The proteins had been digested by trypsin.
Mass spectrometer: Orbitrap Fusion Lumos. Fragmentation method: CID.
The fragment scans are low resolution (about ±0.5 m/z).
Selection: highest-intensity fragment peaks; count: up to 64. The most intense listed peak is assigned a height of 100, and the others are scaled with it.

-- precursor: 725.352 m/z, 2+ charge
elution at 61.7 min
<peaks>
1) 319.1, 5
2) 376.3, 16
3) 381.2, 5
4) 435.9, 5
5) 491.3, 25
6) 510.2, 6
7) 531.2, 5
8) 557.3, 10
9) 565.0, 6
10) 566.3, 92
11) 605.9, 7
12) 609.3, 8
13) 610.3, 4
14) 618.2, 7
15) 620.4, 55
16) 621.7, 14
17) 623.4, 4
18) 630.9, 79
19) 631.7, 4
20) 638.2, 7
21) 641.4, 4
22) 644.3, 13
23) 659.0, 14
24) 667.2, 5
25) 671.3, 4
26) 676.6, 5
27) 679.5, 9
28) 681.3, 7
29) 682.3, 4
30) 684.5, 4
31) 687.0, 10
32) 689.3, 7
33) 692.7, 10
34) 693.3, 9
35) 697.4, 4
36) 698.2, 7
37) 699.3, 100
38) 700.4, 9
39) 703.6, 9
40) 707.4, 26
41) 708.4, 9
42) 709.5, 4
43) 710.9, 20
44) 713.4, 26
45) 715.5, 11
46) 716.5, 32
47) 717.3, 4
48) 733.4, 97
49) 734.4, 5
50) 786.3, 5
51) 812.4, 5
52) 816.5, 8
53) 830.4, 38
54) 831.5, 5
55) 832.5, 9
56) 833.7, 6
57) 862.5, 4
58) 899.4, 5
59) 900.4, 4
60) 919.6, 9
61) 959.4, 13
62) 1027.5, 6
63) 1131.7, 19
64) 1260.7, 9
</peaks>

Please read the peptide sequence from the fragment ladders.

The precursor sits at m/z 725.352 with charge 2+, so the neutral mass is 1448.689 Da.

The y ladder begins at 19.018 (water plus a proton) and is read from the C-terminus:
y1 376.3: +357.3 = K(+229.16)
y2 491.3: +115.0 = D
y3 620.4: +129.1 = E
y4 733.4: +113.0 = L/I
y5 832.5: +99.1 = V
y6 919.6: +87.1 = S
y8 1131.7: +212.1 = a gap that could be D + P, or L/I + V
y9 1260.7: +129.0 = E
Gap from the last y ion to MH+: 189.0 = residues left unassigned

Beginning at a proton (1.007), read the b ions from the N-terminus:
b? 319.1: +318.1 = residues left unassigned
b? 531.2: +212.1 = a gap that could be D + P, or L/I + V
b? 618.2: +87.0 = S
b? 830.4: +212.2 = a gap that could be D + P, or L/I + V
b? 959.4: +129.0 = E
How far from the last b ion to MH+ minus water? 472.3 = a gap that could be D + K(+229.16)

Reading, N- to C-terminus: [189.0 Da]E[212.1 Da]SVLEDK[TMT6plex] (unresolved stretches are given as masses). L stands for leucine or isoleucine, which have the same mass.

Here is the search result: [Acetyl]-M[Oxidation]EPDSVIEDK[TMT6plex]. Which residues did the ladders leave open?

[Acetyl]-M[Oxidation] weighs 189.046, for the gap of 189.0.
PD weighs 212.080, for the gap of 212.1.
Calculated mass 1448.691 Da; observed 1448.689 Da.

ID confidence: confident
Identified fragments: 376.3 y1, 491.3 y2, 620.4 y3, 733.4 y4, 832.5 y5, 919.6 y6, 1131.7 y8, 566.3 y8++, 1260.7 y9, 630.9 y9++, 319.1 b2, 531.2 b4, 618.2 b5, 830.4 b7, 959.4 b8, 715.5 y4-H2O, 557.3 y8-H2O++, 699.3 b6-H2O, 812.4 b7-H2O, 689.3 a6, 716.5 precursor-H2O++, 700.4 b6-H2O iso1, 734.4 y4 iso1, 831.5 b7 iso1, 833.7 y5 iso1